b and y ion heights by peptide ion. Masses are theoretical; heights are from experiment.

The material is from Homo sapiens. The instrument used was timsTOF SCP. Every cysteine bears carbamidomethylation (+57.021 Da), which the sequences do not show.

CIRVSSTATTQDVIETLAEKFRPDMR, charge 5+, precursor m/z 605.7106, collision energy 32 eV
<pre>
{274.122, 54} = b2
{306.159, 52} = y2
{308.665, 42} = b5++
{430.223, 78} = b3
{475.255, 67} = y7++
{518.239, 52} = y4
{529.292, 70} = b4
{539.777, 100} = y8++
{575.295, 57} = y9++
{603.301, 11} = b11++
{616.324, 27} = b5
{674.340, 19} = y5
{682.361, 58} = y11++
{703.356, 59} = b6
{746.882, 56} = y12++
{803.424, 73} = y13++
{804.403, 24} = b7
{852.959, 51} = y14++
{875.440, 48} = b8
{910.472, 66} = y15++
{976.488, 10} = b9
</pre>

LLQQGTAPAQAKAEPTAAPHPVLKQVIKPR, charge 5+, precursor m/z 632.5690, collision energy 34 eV
<pre>
{272.172, 77} = y2
{355.234, 54} = b3
{400.267, 64} = y3
{434.790, 46} = y7++
{513.351, 21} = y4
{540.314, 38} = b5
{540.866, 57} = y9++
{589.393, 100} = y10++
{612.419, 65} = y5
{641.362, 29} = b6
{657.922, 50} = y11++
{706.448, 7} = y12++
{712.399, 16} = b7
{740.478, 46} = y6
{741.967, 46} = y13++
{868.573, 21} = y7
{876.536, 39} = y16++
{976.576, 38} = y18++
{981.657, 18} = y8
{991.526, 66} = b20++
{1040.623, 50} = y19++
</pre>

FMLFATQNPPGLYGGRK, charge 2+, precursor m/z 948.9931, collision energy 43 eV
<pre>
{279.116, 58} = b2
{392.200, 100} = b3
{580.320, 72} = y5
{610.306, 12} = b5
{711.353, 6} = b6
{839.412, 39} = b7
{847.478, 20} = y8
{944.531, 37} = y9
{953.455, 41} = b8
</pre>

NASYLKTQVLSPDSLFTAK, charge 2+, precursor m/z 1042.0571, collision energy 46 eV
<pre>
{549.267, 68} = b5
{666.382, 82} = y6
{778.409, 88} = b7
{878.462, 100} = y8
{1078.578, 38} = y10
</pre>

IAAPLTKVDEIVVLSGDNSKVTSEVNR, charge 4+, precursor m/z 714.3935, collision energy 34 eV
<pre>
{256.166, 39} = b3
{289.162, 9} = y2
{353.218, 49} = b4
{388.230, 55} = y3
{517.273, 44} = y4
{519.795, 45} = b10++
{567.299, 50} = y10++
{567.350, 64} = b6
{576.337, 100} = b11++
{604.305, 33} = y5
{625.871, 45} = b12++
{653.323, 55} = y12++
{675.406, 64} = b13++
{696.839, 93} = y13++
{705.353, 75} = y6
{753.381, 81} = y14++
{794.513, 40} = b8
{802.916, 61} = y15++
{803.974, 46} = b16++
{804.421, 68} = y7
{852.450, 36} = y16++
{932.516, 99} = y8
{973.513, 48} = y18++
{1019.548, 27} = y9
{1038.583, 16} = b10
{1151.667, 13} = b11
</pre>

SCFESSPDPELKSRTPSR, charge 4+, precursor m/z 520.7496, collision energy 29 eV
<pre>
{248.070, 73} = b2
{308.680, 12} = y5++
{352.196, 33} = y6++
{359.204, 9} = y3
{395.138, 22} = b3
{416.243, 41} = y7++
{460.251, 26} = y4
{472.785, 37} = y8++
{524.181, 17} = b4
{537.307, 20} = y9++
{585.833, 100} = y10++
{611.213, 22} = b5
{616.353, 8} = y5
{643.347, 39} = y11++
{689.303, 13} = b12++
{691.873, 29} = y12++
{703.385, 17} = y6
{735.389, 12} = y13++
{778.905, 35} = y14++
{843.426, 24} = y15++
</pre>

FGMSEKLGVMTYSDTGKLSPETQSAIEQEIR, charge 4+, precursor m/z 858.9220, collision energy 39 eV
<pre>
{273.156, 72} = y4++
{288.203, 34} = y2
{394.219, 6} = y6++
{417.246, 46} = y3
{423.170, 23} = b4
{475.244, 100} = b9++
{537.283, 49} = y9++
{540.764, 44} = b10++
{545.304, 35} = y4
{552.212, 20} = b5
{587.807, 40} = y10++
{591.288, 13} = b11++
{674.347, 61} = y5
{680.307, 18} = b6
{700.854, 57} = y12++
{716.336, 19} = b13++
{773.849, 33} = b14++
{787.431, 33} = y6
{793.391, 18} = b7
{850.413, 30} = b8
{858.468, 45} = y7
{916.932, 30} = b17++
{945.500, 91} = y8
{949.481, 46} = b9
{973.474, 36} = b18++
{1016.990, 20} = b19++
{1045.024, 61} = y19++
{1065.516, 33} = b20++
{1080.522, 28} = b10
{1126.556, 23} = y20++
{1174.606, 21} = y10
{1181.569, 19} = b11
</pre>

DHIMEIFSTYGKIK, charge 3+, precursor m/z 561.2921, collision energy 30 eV
<pre>
{253.093, 46} = b2
{260.197, 37} = y2
{304.692, 84} = y5++
{366.177, 100} = b3
{445.313, 87} = y4
{472.266, 29} = y8++
{497.218, 50} = b4
{608.377, 35} = y5
{626.260, 60} = b5
{709.424, 32} = y6
{739.344, 19} = b6
{796.456, 20} = y7
{943.525, 35} = y8
</pre>

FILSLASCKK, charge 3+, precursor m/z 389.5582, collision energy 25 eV
<pre>
{275.208, 39} = y2
{374.244, 56} = b3
{397.215, 43} = y7++
{435.238, 100} = y3
{461.276, 19} = b4
{522.270, 27} = y4
{593.308, 41} = y5
{706.392, 28} = y6
{793.424, 46} = y7
</pre>

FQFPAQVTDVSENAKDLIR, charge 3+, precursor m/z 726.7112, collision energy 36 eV
<pre>
{276.134, 100} = b2
{401.287, 75} = y3
{415.248, 95} = y7++
{423.203, 92} = b3
{516.314, 61} = y4
{520.255, 12} = b4
{523.285, 85} = y9++
{644.409, 65} = y5
{730.391, 69} = y13++
{794.420, 92} = y14++
{829.489, 84} = y7
{878.465, 60} = y16++
{1045.564, 53} = y9
</pre>

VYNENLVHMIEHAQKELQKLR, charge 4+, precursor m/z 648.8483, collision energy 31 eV
<pre>
{263.139, 88} = b2
{288.203, 85} = y2
{329.224, 100} = y5++
{377.182, 84} = b3
{416.298, 15} = y3
{457.793, 95} = y7++
{485.243, 96} = b8++
{521.822, 57} = y8++
{544.357, 93} = y4
{557.341, 50} = y9++
{625.870, 73} = y10++
{657.441, 56} = y5
{690.391, 74} = y11++
{733.352, 55} = b6
{746.933, 23} = y12++
{786.483, 78} = y6
{812.454, 41} = y13++
{880.983, 51} = y14++
{914.578, 56} = y7
{930.517, 45} = y15++
{987.059, 48} = y16++
{1042.637, 49} = y8
{1165.624, 36} = y19++
</pre>